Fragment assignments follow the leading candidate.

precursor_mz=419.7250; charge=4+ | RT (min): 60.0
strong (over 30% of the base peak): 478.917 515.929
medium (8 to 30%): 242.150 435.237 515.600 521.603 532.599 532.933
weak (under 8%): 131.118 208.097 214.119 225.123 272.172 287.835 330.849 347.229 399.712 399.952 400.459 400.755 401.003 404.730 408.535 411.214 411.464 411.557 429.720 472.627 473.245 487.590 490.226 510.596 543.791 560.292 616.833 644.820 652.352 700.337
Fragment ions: y3+ (347.229), y7+++ (287.835), y8+++ (330.849), y9++ (560.292), y10++ (616.833), y10+++ (411.557), y11++ (652.352), y11+++ (435.237), y12+++ (478.917), y13+++ (521.603), b2+ (242.150), b13+++ (510.596), b2-NH3+ (225.123)
Possible identities:
* LQMALEESRRDTVK (0.99)
Chemical formula: C69H122N22O24S | Monoisotopic mass: 1674.8723 Da | Precursor error: -0.8 ppm | Taxon: Mus musculus | Observed mass: 1674.871 Da | Order not shown by the fragments: S8-D11, T12-V13

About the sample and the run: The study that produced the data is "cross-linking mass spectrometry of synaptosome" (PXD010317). The origin of the sample is Mus musculus. Synaptosomes/microsomes isolated by sucrose-gradient centrifugation, cross-linked with 1 mM DSSO, reduced, alkylated, Lys-C/trypsin digested, SCX fractionated; C18 reversed-phase LC on Orbitrap with CID-MS2-MS3-ETD-MS2 acquisition. Sample conditions: run type: fraction series; strain: C57BL/6; material: hippocampus; extract: synaptosome fraction; treatment: DSSO cross-linking; fraction: SCX fraction 19. Peptides were produced with trypsin as the protease. MS instrument: LTQ Orbitrap Elite | fragmentation: CID.